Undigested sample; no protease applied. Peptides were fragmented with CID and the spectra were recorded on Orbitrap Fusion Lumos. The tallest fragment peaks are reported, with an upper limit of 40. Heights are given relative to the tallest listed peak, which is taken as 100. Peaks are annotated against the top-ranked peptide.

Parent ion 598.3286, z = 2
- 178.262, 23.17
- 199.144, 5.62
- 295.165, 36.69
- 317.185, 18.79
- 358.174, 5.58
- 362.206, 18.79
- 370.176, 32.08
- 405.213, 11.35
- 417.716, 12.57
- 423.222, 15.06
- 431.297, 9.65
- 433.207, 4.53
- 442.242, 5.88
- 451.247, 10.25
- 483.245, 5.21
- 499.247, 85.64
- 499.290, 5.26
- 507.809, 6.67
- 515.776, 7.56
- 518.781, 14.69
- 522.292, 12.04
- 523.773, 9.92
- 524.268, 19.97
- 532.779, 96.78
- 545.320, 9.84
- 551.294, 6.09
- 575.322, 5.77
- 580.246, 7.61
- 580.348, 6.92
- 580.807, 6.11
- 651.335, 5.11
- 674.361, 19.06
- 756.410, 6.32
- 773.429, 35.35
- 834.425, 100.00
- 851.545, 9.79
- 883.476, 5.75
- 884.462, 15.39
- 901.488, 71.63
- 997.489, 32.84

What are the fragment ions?
- 295.165: y2+
- 405.213: y3-H2O+
- 423.222: y3+
- 442.242: b7-H2O++
- 451.247: b7++
- 522.292: y4+
- 523.773: b8-H2O++
- 524.268: b8-NH3++
- 532.779: b8++
- 545.320: b4+
- 651.335: y5+
- 674.361: b5+
- 756.410: b6-NH3+
- 773.429: b6+
- 883.476: b7-H2O+
- 884.462: b7-NH3+
- 901.488: b7+

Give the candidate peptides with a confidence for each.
{"QRFLEVQYL": "almost certain, 99%"}
Likely also present: VVYPWTQRF (2+), giving b2+ 199.144, b3+ 362.206, y4+ 551.294, y6+ 834.425, y7+ 997.489